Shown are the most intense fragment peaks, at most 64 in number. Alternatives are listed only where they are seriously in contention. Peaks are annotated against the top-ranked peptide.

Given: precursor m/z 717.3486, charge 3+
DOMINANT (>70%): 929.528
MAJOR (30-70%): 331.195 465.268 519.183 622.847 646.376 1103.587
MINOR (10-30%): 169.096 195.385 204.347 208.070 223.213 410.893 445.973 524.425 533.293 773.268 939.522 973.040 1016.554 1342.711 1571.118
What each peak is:
929.528  y9
465.268  y9²⁺
331.195  y3
1103.587  y11
519.183  b5
646.376  y6
1016.554  y10
533.293  y5
1342.711  y14
169.096  int. PA
Top candidate: DSMNATSTPAASSPSVLTTPSK, 90%
PTMs: none
Elemental formula: C88H148N24O36S
Mass error: +1.4 ppm
Backbone bonds with an ion: 8 of 21
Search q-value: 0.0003
Taxon: Mus musculus
Observed mass: 2149.024 Da
Order not fixed by the main ion series: D1-A5, T6-T8, P9-A11, P14-V16, P20-K22

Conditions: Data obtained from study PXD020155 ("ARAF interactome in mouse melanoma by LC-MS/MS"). This sample is of Mus musculus origin. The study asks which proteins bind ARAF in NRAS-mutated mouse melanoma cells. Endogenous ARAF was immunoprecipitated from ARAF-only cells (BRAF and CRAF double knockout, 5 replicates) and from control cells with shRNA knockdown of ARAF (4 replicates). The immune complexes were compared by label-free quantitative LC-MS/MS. Experimental condition: strain: NRAS-mutated mouse melanoma cells; material: cultured melanoma cells; medium: HAM F-12 with 10% fetal bovine serum; extract: anti-ARAF immunoprecipitation, on-bead tryptic digest. The proteins underwent trypsin digestion. Measured on Q Exactive HF-X (HCD).